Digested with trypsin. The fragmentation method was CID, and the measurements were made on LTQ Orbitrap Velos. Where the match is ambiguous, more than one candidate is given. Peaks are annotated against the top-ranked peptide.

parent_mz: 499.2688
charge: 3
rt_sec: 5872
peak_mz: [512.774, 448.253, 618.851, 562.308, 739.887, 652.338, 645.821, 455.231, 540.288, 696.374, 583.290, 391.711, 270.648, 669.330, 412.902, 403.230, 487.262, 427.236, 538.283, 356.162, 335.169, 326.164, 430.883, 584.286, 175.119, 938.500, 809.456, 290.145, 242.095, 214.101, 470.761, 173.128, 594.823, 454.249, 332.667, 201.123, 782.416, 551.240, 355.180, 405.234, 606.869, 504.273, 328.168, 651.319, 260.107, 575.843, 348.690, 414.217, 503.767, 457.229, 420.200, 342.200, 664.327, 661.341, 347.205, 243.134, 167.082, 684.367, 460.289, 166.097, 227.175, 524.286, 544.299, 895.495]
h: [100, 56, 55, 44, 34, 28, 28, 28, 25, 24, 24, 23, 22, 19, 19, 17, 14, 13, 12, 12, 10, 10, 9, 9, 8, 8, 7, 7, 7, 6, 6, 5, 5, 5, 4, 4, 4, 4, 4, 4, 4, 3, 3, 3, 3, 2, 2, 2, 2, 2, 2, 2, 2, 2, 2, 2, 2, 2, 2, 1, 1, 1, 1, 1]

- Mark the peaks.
  175.119 [y1]; 227.175 [int. LL]; 242.095 [b2-18]; 243.134 [int. EL]; 260.107 [b2]; 270.648 [y4^2]; 290.145 [y2]; 326.164 [y5-18^2]; 335.169 [y5^2]; 342.200 [int. LVE]; 355.180 [b3-18]; 356.162 [b3-17]; 391.711 [y6^2]; 403.230 [y3]; 412.902 [y10^3]; 448.253 [y7^2]; 454.249 [b4-18]; 455.231 [b4-17]; 503.767 [y8-18^2]; 512.774 [y8^2]; 538.283 [b9-18^2]; 540.288 [y4]; 562.308 [y9^2]; 583.290 [b5-18]; 594.823 [b10-18^2]; 618.851 [y10^2]; 651.319 [y5-18]; 652.338 [b11-18^2]; 661.341 [b11^2]; 669.330 [y5]; 684.367 [y11^2]; 696.374 [b6-18]; 782.416 [y6]; 809.456 [b7-18]; 895.495 [y7]; 938.500 [b8-18]

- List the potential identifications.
  QMLVELLEHLDR, probability 0.99